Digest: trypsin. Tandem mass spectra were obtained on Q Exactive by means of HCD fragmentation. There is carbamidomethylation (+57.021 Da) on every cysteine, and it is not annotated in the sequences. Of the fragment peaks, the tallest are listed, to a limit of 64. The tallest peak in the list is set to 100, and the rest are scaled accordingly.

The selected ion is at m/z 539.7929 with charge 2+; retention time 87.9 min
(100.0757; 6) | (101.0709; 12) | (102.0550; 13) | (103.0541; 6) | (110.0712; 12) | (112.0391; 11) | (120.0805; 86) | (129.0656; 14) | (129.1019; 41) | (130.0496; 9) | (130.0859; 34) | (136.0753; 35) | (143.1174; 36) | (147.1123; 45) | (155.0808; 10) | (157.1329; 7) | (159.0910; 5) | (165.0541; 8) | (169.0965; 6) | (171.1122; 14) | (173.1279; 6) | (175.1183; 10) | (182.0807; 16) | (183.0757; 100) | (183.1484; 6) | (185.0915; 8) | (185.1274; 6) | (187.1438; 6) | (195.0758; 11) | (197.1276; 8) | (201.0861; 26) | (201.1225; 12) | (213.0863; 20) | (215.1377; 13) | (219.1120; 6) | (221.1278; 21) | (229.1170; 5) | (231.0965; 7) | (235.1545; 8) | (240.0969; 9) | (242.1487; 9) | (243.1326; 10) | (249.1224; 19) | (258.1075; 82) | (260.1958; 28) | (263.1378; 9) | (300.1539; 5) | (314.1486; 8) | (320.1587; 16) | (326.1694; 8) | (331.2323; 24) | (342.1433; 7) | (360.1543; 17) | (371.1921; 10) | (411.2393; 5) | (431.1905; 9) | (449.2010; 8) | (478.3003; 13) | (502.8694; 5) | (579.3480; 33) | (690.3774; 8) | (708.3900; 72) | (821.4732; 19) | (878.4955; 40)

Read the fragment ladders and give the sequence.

The precursor ion (m/z 539.7929, charge 2+) has a neutral mass of 1077.571 Da.

y ladder, starting at 19.018 for water plus a proton, read from the C-terminus:
y1 147.1123: +128.0945 = K
y2 260.1958: +113.0835 = L/I
y3 331.2323: +71.0365 = A
y4 478.3003: +147.0680 = F
y5 579.3480: +101.0477 = T
y6 708.3900: +129.0420 = E
y7 821.4732: +113.0832 = L/I
y8 878.4955: +57.0223 = G
From the final y ion to the whole peptide (MH+): 200.08 = a gap that fits A + E (order open)

The b series goes from the N-terminus, and its starting value is a proton (1.007):
b1 130.0496: +129.0423 = a mass that would fit E
b2 201.0861: +71.0365 = A
b3 258.1075: +57.0214 = G
b4 371.1921: +113.0846 = L/I

Putting the steps together: <129.0423>AGLETFALK. This is not a full sequence. Mass does not tell L from I, so L stands for either.

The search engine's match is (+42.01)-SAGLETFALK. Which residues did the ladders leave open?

(+42.01)-S weighs 129.043, for the gap of 129.0423.
Its calculated mass is 1077.571 Da, and the precursor gives 1077.571.

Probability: 99%
Fragment assignments:
int AG-CO: 101.0709
a1: 102.0550
immonium F: 120.0805
int AG: 129.0656
y1-H2O: 129.1019
b1: 130.0496
y1-NH3: 130.0859
int GL-CO: 143.1174
y1: 147.1123
int AL-CO: 157.1329
int GL: 171.1122
b2-H2O: 183.0757
int AL: 185.1274
b2: 201.0861
int ET-H2O: 213.0863
int LE-CO: 215.1377
int FA: 219.1120
int TF-CO: 221.1278
int ET: 231.0965
b3-H2O: 240.0969
int AGL: 242.1487
int LE: 243.1326
int TF: 249.1224
b3: 258.1075
y2: 260.1958
int GLE: 300.1539
int TFA: 320.1587
y3: 331.2323
b4: 371.1921
y7^2: 411.2393
int ETFA: 449.2010
y4: 478.3003
y5: 579.3480
y6-H2O: 690.3774
y6: 708.3900
y7: 821.4732
y8: 878.4955